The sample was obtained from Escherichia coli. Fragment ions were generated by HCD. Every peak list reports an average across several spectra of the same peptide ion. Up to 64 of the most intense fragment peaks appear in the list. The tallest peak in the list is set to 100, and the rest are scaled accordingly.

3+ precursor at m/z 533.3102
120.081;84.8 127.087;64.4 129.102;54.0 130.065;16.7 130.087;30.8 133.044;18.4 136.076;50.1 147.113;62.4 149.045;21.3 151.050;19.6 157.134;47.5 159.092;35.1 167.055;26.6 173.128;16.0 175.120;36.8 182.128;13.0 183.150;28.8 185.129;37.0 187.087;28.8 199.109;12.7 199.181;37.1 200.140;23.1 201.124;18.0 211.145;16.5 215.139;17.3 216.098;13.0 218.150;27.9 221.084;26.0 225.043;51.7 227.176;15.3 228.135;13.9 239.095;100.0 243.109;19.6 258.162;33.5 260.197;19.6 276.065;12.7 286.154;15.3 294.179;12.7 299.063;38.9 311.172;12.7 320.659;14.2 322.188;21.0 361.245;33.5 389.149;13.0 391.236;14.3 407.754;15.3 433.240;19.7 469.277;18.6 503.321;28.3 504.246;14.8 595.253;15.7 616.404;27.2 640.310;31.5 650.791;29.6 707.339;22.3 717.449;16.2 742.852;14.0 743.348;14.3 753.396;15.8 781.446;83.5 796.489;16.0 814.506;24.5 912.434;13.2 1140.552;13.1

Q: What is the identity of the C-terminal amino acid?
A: The residue is lysine (K).

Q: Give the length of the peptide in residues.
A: 15 residues.

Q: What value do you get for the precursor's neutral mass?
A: 1596.909 Da, obtained as 3 × (m/z − 1.00728).

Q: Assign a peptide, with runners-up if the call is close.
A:
- ILQNISDPTLAATLK: almost certain

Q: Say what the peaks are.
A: 129.102 [y1-18] | 130.087 [y1-17] | 147.113 [y1] | 199.181 [a2] | 227.176 [b2] | 260.197 [y2] | 361.245 [y3] | 407.754 [y8^2] | 469.277 [b4] | 503.321 [y5] | 616.404 [y6] | 717.449 [y7] | 796.489 [y8-18] | 814.506 [y8]

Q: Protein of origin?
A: Inner membrane protein YhjD (yhjD, P37642), residues 110 to 124.

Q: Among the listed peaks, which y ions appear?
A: y1, y2, y3, y5, y6, y7 and y8.

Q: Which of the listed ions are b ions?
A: b2 and b4.

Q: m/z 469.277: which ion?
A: Peak at m/z 469.277, assigned b4: the first 4 residues (ILQN), charge 1+.